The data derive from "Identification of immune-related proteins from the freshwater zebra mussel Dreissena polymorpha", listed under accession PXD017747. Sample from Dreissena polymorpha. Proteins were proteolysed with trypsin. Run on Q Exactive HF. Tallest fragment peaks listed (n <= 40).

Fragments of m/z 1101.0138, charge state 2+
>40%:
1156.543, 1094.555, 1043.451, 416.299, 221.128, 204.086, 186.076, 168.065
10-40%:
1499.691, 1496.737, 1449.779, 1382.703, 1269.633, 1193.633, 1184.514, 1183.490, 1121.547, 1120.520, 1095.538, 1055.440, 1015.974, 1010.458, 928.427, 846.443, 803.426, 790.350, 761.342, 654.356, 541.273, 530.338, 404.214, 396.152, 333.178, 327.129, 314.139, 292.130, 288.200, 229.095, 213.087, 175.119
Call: GNPDTGYNLLIDNC[+57.0215]LHAADK, probability 0.99
Chemical formula: C93H145N27O33S | Theoretical neutral mass: 2200.0219 Da | Precursor mass error: -4.0 ppm | Bond coverage: 10 of 19 | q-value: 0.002 | Protein: Uncharacterized protein (DPMN_083212, A0A9D4BI75) | Protein positions: 123-142 | Observed mass: 2200.013 Da | Residues the ladder does not order: G1-Y7, N13-C14, A18-K20
Explained peaks: int NPD at 327.129 | y3 at 333.178 | y4 at 404.214 | y5 at 541.273 | y6 at 654.356 | y8 at 928.427 | y9 at 1043.451 | y10 at 1156.543 | y11 at 1269.633 | y12 at 1382.703 | y13 at 1496.737